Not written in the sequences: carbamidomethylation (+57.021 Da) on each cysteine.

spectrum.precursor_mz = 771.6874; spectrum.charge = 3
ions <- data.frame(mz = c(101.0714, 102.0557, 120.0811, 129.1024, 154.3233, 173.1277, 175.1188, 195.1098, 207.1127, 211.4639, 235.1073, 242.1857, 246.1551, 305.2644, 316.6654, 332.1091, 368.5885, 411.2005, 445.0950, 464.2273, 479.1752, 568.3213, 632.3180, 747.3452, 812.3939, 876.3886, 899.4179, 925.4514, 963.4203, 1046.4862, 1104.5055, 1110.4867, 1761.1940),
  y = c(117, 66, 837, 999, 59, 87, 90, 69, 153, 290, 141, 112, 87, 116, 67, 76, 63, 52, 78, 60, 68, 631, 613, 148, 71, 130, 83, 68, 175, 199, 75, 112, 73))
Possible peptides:
1. LKQGDM(+15.99)DQATVFSEDPAAM(+15.99)AR 99%
Mods: oxidation on M6 and oxidation on M19 | Calculated mass: 2312.0413 Da | Mass error: -0.4 ppm | Intensity explained: 68% | Residues the ladder does not order: L1-K2, Q3-T10, P16-A17, A18-M19
Fragment assignments:
- imm(Q), 101.0714
- imm(E), 102.0557
- imm(F), 120.0811
- y1, 175.1188
- int(FS-CO), 207.1127
- int(FS), 235.1073
- b2, 242.1857
- y2, 246.1551
- y6^2+, 316.6654
- int(SED), 332.1091
- y4, 464.2273
- int(FSED), 479.1752
- y6-CH4SO, 568.3213
- y6, 632.3180
- y7, 747.3452
- y8-CH4SO, 812.3939
- y8, 876.3886
- y9-CH4SO, 899.4179
- y9, 963.4203
- y10-CH4SO, 1046.4862
- b10, 1104.5055
- y10, 1110.4867

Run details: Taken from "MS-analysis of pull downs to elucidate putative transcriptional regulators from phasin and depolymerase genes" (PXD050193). Biological source: Cupriavidus necator H16. Conditions of this sample: strain: Re2058/pCB113 (derived from H16); material: promoter pull-down eluate from crude protein extract; medium: mineral salts medium with canola oil and urea; treatment: promoter DNA pull-down. The peptides result from digestion with trypsin. Instrument for these spectra: Q Exactive HF. Fragments with a clear isotope pattern were recalculated as singly charged ions.